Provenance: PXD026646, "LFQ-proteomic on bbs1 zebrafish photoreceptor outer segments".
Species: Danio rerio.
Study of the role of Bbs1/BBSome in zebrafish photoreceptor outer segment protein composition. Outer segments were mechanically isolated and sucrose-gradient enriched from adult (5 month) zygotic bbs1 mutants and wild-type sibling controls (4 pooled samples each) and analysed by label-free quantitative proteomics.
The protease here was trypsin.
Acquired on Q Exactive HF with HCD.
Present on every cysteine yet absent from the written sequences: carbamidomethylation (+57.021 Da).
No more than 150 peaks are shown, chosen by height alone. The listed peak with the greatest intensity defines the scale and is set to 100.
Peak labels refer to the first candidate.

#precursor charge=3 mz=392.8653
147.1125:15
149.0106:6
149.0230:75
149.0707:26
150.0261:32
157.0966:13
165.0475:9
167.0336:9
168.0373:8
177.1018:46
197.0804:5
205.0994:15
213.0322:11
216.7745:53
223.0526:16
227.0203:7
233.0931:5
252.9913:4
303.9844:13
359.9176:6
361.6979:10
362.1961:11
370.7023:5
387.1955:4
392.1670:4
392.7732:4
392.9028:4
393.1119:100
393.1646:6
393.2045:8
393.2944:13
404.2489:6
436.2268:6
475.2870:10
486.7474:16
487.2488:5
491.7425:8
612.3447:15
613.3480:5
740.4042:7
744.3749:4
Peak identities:
147.11 → y1
404.25 → y4
475.29 → y5
612.34 → y6
740.40 → y7
370.70 → y7^2
436.23 → y8^2
486.75 → y9^2
205.10 → b2
361.70 → y7-18^2
362.20 → y7-17^2
177.10 → a2
487.25 → y9^2 iso1
613.35 → y6 iso1
Putative peptide: GFTMQHASGIK (confidence 99%)
PTMs: none
Chemical formula: C51H81N15O15S
Calculated monoisotopic mass: 1175.5757 Da
Cleavages seen: 7 of 10
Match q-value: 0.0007
Measured neutral mass: 1175.574 Da